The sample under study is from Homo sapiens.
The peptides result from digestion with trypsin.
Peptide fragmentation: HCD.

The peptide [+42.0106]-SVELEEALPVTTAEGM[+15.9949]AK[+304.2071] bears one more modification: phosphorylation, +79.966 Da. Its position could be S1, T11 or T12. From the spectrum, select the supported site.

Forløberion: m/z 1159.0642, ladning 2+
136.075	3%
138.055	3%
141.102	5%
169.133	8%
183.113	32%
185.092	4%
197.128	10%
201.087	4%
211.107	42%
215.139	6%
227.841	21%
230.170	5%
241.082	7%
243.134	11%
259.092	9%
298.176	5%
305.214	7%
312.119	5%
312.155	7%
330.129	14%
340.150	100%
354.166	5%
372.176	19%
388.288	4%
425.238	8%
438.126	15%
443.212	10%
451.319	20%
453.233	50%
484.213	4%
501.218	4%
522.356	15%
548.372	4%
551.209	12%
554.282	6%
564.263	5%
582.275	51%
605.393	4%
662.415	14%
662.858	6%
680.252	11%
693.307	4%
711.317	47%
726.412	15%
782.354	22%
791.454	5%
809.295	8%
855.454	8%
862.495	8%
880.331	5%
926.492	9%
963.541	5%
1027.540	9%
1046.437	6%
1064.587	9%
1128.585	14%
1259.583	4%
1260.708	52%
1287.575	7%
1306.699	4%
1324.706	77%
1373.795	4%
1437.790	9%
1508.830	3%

Take b3+ at 438.126, y8+ at 1128.585 and y10+ at 1324.706: this evidence fits S1 and not T11. Evidence: b3+ at 438.126, y8+ at 1128.585 and y10+ at 1324.706. Fits S1. Does not fit T12. Site assignment: S1 ([+42.0106]-S[+79.9663]VELEEALPVTTAEGM[+15.9949]AK[+304.2071]).

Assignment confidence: 99%
Annotated peaks:
451.319	y1+
522.356	y2+
726.412	y4+
855.454	y5+
926.492	y6+
1027.540	y7+
1128.585	y8+
1324.706	y10+
662.858	y10++
1437.790	y11+
1508.830	y12+
438.126	b3+
551.209	b4+
680.252	b5+
809.295	b6+
880.331	b7+
605.393	y3-CH4SO+
662.415	y4-CH4SO+
791.454	y5-CH4SO+
862.495	y6-CH4SO+
963.541	y7-CH4SO+
1064.587	y8-CH4SO+
1260.708	y10-CH4SO+
1306.699	y10-H2O+
1373.795	y11-CH4SO+
211.107	b2-H3PO4+
340.150	b3-H3PO4+
453.233	b4-H3PO4+
582.275	b5-H3PO4+
711.317	b6-H3PO4+
782.354	b7-H3PO4+
169.133	internal-PV-CO
197.128	internal-PV
201.087	internal-EA
215.139	internal-EL-CO
241.082	internal-EE-H2O
243.134	internal-EL
259.092	internal-EE
298.176	internal-PVT
312.119	internal-EEA-H2O
330.129	internal-EEA
354.166	internal-ELE-H2O
372.176	internal-ELE
443.212	internal-LEEA
501.218	internal-ELEE
305.214	cleaved tag